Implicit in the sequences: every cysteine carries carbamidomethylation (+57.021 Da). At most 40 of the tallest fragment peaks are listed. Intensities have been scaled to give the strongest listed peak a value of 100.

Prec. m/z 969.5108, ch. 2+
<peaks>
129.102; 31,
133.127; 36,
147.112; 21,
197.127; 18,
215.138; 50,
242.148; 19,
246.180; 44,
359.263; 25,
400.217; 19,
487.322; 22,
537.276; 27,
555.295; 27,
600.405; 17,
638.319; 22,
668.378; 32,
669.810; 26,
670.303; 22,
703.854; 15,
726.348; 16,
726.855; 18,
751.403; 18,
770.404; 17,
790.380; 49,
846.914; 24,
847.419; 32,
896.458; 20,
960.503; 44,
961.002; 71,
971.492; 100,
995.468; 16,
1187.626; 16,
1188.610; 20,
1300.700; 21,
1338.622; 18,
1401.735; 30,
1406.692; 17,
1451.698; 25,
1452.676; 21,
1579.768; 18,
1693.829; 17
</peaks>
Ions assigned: y1 = 147.112; y2 = 246.180; y3 = 359.263; y4 = 487.322; y5 = 600.405; y10 = 1187.626; y11 = 1300.700; y12 = 1401.735; b4 = 400.217; b5 = 537.276; b6 = 638.319; b7 = 751.403; b9 = 995.468; b12 = 1338.622; b12++ = 669.810; b13 = 1451.698; b13++ = 726.348; b14 = 1579.768; b14++ = 790.380; b15++ = 846.914; b16++ = 896.458; a2 = 129.102; precursor-H2O++ = 960.503; precursor-NH3++ = 961.002; int TL-H2O = 197.127; int TL = 215.138; int IQ = 242.148; b13++ 13C = 726.855; b15++ 13C = 847.419
Best hit: VGKDHTLEDEDVIQIVK (prob. 99%)
Molecular formula: C84H140N22O30 | Theoretical neutral mass: 1937.0106 Da | Precursor mass error: -1.8 ppm | Share of listed intensity explained: 71% | Bond coverage: 10 of 16 | Protein match: Developmentally-regulated GTP-binding protein 1 (DRG1, Q9Y295) | Protein positions: 350-366 | Taxon: Homo sapiens

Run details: Biological source: Homo sapiens. Conditions of this sample: extract: whole proteome; method: triplex SILAC (light/medium/heavy), basic reversed-phase fractionation, Q Exactive; silac mix: light lenalidomide 1 uM, medium lenalidomide 10 uM, heavy DMSO; fraction: 16. The proteins underwent trypsin digestion. Fragmentation by HCD.